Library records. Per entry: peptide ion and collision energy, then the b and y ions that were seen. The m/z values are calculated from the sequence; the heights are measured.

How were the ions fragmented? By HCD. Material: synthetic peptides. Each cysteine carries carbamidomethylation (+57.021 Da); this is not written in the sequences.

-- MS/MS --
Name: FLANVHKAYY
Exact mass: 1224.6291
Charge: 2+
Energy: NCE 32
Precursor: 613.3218
261.160 | 100 (b2)
681.336 | 69 (y5)
965.484 | 64 (y8)
182.081 | 46 (y1)
544.277 | 46 (y4)
483.246 | 41 (y8²⁺)
345.145 | 33 (y2)
881.499 | 24 (b8)
894.447 | 24 (y7)
539.788 | 23 (y9²⁺)
332.197 | 19 (b3)
780.404 | 16 (y6)
441.253 | 15 (b8²⁺)
447.727 | 14 (y7²⁺)
446.240 | 13 (b4)
522.785 | 13 (b9²⁺)
810.462 | 12 (b7)
1078.568 | 6 (y9)
390.706 | 4 (y6²⁺)
1044.562 | 4 (b9)
341.171 | 2 (y5²⁺)
405.735 | 2 (b7²⁺)

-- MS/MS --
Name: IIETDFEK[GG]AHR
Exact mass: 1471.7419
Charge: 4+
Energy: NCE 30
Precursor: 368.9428
383.215 | 100 (y3)
312.178 | 73 (y2)
175.119 | 66 (y1)
451.236 | 54 (y6²⁺)
625.353 | 52 (y4)
227.175 | 45 (b2)
754.395 | 37 (y5)
313.180 | 29 (y4²⁺)
559.273 | 22 (y8²⁺)
508.749 | 21 (y7²⁺)
377.701 | 20 (y5²⁺)
901.464 | 15 (y6)
356.218 | 13 (b3)
623.794 | 7 (y9²⁺)
1016.491 | 7 (y7)
572.293 | 5 (b5)
156.593 | 4 (y2²⁺)
301.159 | 3 (y6³⁺)
457.266 | 3 (b4)

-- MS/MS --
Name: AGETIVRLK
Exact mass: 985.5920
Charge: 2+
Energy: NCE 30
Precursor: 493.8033
729.498 | 100 (y6)
515.366 | 99 (y4)
458.285 | 78 (y8²⁺)
628.450 | 72 (y5)
258.108 | 37 (b3)
365.253 | 34 (y6²⁺)
129.066 | 33 (b2)
429.774 | 32 (y7²⁺)
416.298 | 30 (y3)
359.156 | 29 (b4)
858.541 | 22 (y7)
840.494 | 17 (b8)
147.113 | 12 (y1)
727.410 | 12 (b7)
260.197 | 11 (y2)
915.562 | 10 (y8)
472.240 | 6 (b5)
364.208 | 4 (b7²⁺)

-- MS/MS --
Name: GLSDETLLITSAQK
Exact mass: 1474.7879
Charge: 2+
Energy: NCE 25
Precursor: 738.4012
760.456 | 100 (y7)
534.288 | 90 (y5)
647.372 | 89 (y6)
974.588 | 67 (y9)
873.540 | 56 (y8)
1305.690 | 42 (y12)
433.241 | 38 (y4)
1218.658 | 28 (y11)
171.113 | 24 (b2)
829.430 | 24 (b8)
1103.631 | 23 (y10)
716.346 | 19 (b7)
258.145 | 18 (b3)
346.208 | 15 (y3)
603.262 | 14 (b6)
275.171 | 12 (y2)
502.214 | 12 (b5)
942.514 | 12 (b9)
147.113 | 11 (y1)
373.172 | 8 (b4)
1043.562 | 6 (b10)
653.348 | 3 (y12²⁺)
552.319 | 2 (y10²⁺)
1130.594 | 2 (b11)
1201.631 | 2 (b12)
1329.690 | 2 (b13)

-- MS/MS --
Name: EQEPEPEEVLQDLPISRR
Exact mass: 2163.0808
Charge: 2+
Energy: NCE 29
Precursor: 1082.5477
889.476 | 100 (y15²⁺)
741.473 | 90 (y6)
776.428 | 82 (y13²⁺)
1018.026 | 31 (y17²⁺)
175.119 | 18 (y1)
1423.622 | 16 (b12)
663.380 | 10 (y11²⁺)
628.389 | 9 (y5)
598.859 | 7 (y10²⁺)
1067.453 | 7 (b9)
1196.711 | 6 (y10)
953.997 | 5 (y16²⁺)
258.108 | 4 (b2)
387.151 | 4 (b3)
856.500 | 4 (y7)
1551.849 | 4 (y13)
1325.754 | 3 (y11)